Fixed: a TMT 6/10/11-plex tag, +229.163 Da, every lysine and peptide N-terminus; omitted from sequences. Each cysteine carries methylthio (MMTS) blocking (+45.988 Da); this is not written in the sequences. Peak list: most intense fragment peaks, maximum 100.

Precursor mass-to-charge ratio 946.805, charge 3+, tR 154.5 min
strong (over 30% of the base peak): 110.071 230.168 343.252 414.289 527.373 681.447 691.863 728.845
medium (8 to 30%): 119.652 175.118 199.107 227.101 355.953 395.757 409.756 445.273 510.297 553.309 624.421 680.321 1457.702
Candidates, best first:
1) LALPGHAESYNPPPEYLPTEEER 99%
Mods: only the fixed ones
Elemental formula: C125[13C]4H193N30[15N]O41
Share of listed intensity explained: 89%
Bond coverage: 11 of 22
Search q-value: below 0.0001
Precursor neutral mass: 2837.393 Da
Order not shown by the fragments: E8-S9, Y10-N11, P13-E22
Marked peaks:
175.12 y1
680.32 y11²⁺
728.85 y12²⁺
343.25 b1
414.29 b2
527.37 b3
624.42 b4
681.45 b5
409.76 b6²⁺
445.27 b7²⁺
553.31 b9²⁺
691.86 b11²⁺
199.11 int(PT)
227.10 int(PE)
110.07 immonium H
230.17 tag ion

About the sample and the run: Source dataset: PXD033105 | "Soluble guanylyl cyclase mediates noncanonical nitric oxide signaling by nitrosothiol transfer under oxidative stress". The study's record names Mus musculus and Rattus norvegicus. Proteins digested with trypsin, TMT 10-plex labelled, pooled, high-pH RP fractionated; biotinylated (formerly S-nitrosated) peptides enriched by avidin affinity; nano-LC C18 on Orbitrap, data-dependent CID MS/MS. The digestion used trypsin. Data were collected on Q Exactive HF.